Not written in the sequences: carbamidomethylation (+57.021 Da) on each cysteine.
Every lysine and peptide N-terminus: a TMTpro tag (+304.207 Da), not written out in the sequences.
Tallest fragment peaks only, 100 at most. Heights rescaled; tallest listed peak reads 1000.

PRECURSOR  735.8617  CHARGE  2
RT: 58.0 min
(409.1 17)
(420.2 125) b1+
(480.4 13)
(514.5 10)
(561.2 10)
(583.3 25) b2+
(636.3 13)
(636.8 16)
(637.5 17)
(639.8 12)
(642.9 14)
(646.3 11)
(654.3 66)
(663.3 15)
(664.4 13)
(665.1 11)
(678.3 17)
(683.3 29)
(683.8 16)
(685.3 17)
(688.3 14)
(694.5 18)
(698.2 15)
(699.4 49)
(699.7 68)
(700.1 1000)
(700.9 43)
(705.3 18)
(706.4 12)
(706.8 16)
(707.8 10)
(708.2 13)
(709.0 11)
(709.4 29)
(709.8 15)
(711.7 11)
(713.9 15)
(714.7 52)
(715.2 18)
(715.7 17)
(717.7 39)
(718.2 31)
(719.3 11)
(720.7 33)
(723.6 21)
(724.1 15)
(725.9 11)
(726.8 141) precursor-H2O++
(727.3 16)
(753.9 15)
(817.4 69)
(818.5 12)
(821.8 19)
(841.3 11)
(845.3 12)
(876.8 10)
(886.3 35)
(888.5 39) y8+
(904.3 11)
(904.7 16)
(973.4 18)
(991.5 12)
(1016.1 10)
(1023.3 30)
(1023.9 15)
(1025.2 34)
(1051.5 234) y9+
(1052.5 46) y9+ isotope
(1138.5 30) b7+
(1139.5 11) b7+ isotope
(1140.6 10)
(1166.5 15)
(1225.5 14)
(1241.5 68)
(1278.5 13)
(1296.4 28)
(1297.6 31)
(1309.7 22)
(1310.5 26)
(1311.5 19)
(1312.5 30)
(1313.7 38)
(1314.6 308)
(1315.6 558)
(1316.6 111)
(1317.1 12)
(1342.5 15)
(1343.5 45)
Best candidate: DYAYSSFSAR, probability 99%
PTMs: only the fixed ones
Elemental formula: C60[13C]7H96N14[15N]2O21
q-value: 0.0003
Protein: Integrin-like protein (KY5_7577, A0A291QMC9)
Protein positions: 45-54
Order taken from the database: A3-F7, S8-R10

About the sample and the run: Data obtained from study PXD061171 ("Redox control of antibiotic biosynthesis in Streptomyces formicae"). The sample derives from Streptomyces formicae. Sample conditions: material: whole-cell biomass; medium: SFM agar; time: 5 days growth. Proteins were subjected to digestion with trypsin. Instrument used: Orbitrap Eclipse. Fragmentation used: CID. Expect fragment mass errors of up to 0.5 m/z.